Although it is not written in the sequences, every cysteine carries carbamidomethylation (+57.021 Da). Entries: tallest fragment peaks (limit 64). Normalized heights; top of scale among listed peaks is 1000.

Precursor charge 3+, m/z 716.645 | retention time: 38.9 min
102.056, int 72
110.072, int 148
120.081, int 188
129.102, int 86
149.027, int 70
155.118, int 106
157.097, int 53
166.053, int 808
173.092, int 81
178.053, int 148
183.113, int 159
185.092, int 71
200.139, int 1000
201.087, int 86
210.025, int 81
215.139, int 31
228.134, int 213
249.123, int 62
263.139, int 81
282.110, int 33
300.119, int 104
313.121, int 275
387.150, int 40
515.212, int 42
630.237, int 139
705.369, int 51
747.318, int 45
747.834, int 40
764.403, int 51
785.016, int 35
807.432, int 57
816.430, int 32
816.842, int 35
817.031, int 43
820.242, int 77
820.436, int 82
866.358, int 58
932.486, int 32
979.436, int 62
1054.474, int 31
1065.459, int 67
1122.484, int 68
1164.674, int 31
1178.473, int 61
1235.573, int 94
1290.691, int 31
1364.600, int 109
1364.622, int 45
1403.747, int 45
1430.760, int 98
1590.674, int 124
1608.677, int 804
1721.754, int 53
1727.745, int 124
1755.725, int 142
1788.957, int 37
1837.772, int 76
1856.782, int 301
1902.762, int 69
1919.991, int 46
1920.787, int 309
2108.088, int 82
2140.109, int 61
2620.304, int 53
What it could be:
1. NLPSDSQDLGQHGLEEDFM(+15.99)	low
Assignments:
102.056, int 72 = immonium E
110.072, int 148 = immonium H
120.081, int 188 = immonium F
129.102, int 86 = ?
149.027, int 70 = ?
155.118, int 106 = ?
157.097, int 53 = ?
166.053, int 808 = y1
173.092, int 81 = ?
178.053, int 148 = ?
183.113, int 159 = ?
185.092, int 71 = ?
200.139, int 1000 = a2
201.087, int 86 = ?
210.025, int 81 = ?
215.139, int 31 = ?
228.134, int 213 = b2
249.123, int 62 = y2-CH4SO
263.139, int 81 = ?
282.110, int 33 = int PSD-H2O
300.119, int 104 = int PSD
313.121, int 275 = y2
387.150, int 40 = int PSDS
515.212, int 42 = int PSDSQ
630.237, int 139 = int PSDSQD
705.369, int 51 = ?
747.318, int 45 = ?
747.834, int 40 = ?
764.403, int 51 = ?
785.016, int 35 = ?
807.432, int 57 = ?
816.430, int 32 = ?
816.842, int 35 = ?
817.031, int 43 = ?
820.242, int 77 = ?
820.436, int 82 = ?
866.358, int 58 = ?
932.486, int 32 = ?
979.436, int 62 = ?
1054.474, int 31 = ?
1065.459, int 67 = ?
1122.484, int 68 = ?
1164.674, int 31 = ?
1178.473, int 61 = y10
1235.573, int 94 = ?
1290.691, int 31 = ?
1364.600, int 109 = ?
1364.622, int 45 = ?
1403.747, int 45 = ?
1430.760, int 98 = ?
1590.674, int 124 = ?
1608.677, int 804 = ?
1721.754, int 53 = ?
1727.745, int 124 = ?
1755.725, int 142 = ?
1788.957, int 37 = ?
1837.772, int 76 = ?
1856.782, int 301 = y17-CH4SO
1902.762, int 69 = y17-H2O
1919.991, int 46 = ?
1920.787, int 309 = y17
2108.088, int 82 = ?
2140.109, int 61 = ?
2620.304, int 53 = ?

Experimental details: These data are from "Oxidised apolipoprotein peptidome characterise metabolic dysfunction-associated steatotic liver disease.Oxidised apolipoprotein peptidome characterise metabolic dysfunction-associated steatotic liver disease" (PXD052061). Taxonomy: Homo sapiens. The samples were not digested with a protease. The data come from Q Exactive.